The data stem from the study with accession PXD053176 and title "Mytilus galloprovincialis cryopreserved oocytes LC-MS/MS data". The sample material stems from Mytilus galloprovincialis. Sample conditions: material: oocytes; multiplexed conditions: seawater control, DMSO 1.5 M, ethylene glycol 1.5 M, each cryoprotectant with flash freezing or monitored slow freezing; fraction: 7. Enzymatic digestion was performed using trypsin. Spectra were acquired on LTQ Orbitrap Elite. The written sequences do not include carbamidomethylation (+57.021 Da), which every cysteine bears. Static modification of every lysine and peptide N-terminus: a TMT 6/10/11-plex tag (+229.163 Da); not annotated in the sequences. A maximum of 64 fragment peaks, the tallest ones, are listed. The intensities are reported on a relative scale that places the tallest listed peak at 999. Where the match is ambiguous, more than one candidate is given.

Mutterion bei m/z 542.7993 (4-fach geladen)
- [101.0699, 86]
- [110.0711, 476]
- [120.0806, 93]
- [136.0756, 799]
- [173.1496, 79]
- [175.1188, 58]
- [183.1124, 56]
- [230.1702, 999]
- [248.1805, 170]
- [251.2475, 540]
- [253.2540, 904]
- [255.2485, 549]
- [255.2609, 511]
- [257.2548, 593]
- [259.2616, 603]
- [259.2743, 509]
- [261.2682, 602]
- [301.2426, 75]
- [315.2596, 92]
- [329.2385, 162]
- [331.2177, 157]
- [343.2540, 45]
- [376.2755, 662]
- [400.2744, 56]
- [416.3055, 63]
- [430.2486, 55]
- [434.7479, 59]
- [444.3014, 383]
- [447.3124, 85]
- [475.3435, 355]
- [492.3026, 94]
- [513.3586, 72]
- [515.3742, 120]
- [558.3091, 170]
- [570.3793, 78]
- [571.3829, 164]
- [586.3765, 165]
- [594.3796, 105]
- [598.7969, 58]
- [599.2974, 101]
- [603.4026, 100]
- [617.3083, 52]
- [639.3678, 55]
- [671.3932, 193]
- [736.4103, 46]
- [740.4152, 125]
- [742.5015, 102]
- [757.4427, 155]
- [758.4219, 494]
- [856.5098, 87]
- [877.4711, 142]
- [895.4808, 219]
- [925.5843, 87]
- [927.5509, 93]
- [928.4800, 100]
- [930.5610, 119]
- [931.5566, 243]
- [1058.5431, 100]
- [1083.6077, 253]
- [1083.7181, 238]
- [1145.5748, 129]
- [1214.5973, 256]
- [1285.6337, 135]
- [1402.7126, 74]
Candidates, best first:
* AEQISHYSSAVYQVK [firm]
Modifications: only the fixed ones
Elemental formula: C92[13C]8H156N22[15N]2O29
Monoisotopic mass: 2167.1679 Da
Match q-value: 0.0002
Organism: Mytilus galloprovincialis
Precursor neutral mass: 2167.168 Da
Residues whose order the peaks leave open: A1-E2, S9-V11
Labelled peaks: imm Q (101.0699), imm H (110.0711), imm Y (136.0756), cleaved tag (230.1702), y1 (376.2755), b2 (430.2486), y2 (475.3435), b3 (558.3091), y3-NH3 (586.3765), y3 (603.4026), b4 (671.3932), b5-H2O (740.4152), b5 (758.4219), b6-H2O (877.4711), b6 (895.4808), b7 (1058.5431), b8 (1145.5748), b9-H2O (1214.5973), b10-H2O (1285.6337), b11 (1402.7126)